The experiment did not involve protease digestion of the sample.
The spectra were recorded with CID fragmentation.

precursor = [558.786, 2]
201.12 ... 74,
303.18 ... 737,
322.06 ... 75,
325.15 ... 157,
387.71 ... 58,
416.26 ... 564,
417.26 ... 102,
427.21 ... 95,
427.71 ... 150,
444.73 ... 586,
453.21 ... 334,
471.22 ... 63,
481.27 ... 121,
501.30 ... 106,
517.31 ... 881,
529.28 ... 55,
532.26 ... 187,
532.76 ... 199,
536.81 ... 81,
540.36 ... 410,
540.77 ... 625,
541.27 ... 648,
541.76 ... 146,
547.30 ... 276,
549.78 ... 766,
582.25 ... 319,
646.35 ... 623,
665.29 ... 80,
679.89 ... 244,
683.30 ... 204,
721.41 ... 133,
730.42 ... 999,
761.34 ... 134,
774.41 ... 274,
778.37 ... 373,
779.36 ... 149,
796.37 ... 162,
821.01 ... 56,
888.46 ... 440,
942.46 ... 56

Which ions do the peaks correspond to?
303.18 is y2; 325.15 is b3-H2O; 387.71 is y6++; 416.26 is y3; 444.73 is y7++; 453.21 is b4-H2O; 471.22 is b4; 517.31 is y4; 549.78 is parent-H2O++; 582.25 is b5-H2O; 646.35 is y5; 683.30 is b6-H2O; 774.41 is y6; 888.46 is y7; 942.46 is b8

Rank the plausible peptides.
EVNQETIQR, confident, 99%

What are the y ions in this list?
y2, y3, y4, y5, y6 and y7.

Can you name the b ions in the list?
b4 and b8.

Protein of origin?
SS18-like protein 2 (SS18L2, Q9UHA2), residues 15 to 23.